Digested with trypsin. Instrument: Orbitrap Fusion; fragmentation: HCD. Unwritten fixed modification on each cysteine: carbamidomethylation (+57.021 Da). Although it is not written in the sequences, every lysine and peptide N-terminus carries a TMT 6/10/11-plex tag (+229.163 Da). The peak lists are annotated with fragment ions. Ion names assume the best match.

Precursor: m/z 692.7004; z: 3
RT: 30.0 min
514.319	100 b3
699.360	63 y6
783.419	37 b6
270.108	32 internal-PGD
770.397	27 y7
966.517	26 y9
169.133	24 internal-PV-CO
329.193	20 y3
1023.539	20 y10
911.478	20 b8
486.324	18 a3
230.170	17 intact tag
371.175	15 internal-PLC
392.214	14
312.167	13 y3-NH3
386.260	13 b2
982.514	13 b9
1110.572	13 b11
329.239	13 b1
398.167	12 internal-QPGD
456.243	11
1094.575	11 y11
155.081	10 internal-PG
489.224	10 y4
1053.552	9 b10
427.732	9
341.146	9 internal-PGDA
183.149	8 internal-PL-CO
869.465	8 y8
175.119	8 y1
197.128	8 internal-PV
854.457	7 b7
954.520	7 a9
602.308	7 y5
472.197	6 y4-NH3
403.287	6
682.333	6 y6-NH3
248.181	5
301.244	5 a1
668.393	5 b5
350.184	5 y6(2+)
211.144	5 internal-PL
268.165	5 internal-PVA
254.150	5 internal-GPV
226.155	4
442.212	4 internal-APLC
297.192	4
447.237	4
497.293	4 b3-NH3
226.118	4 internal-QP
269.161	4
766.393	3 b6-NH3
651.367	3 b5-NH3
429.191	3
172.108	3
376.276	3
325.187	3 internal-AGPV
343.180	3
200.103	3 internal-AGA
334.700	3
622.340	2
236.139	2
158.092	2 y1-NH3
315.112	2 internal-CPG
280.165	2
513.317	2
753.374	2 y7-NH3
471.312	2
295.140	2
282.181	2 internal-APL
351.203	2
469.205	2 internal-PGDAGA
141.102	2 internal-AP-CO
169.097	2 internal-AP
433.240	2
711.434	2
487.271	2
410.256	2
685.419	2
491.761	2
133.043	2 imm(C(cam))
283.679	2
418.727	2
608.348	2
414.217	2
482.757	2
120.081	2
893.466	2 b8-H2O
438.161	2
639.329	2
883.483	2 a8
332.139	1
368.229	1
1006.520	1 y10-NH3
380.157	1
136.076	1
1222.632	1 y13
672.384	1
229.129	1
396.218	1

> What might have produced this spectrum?
* VGQPGDAGAAGPVAPLCPGR | firm

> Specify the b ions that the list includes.
b1, b2, b3, b5, b6, b7, b8, b9, b10 and b11.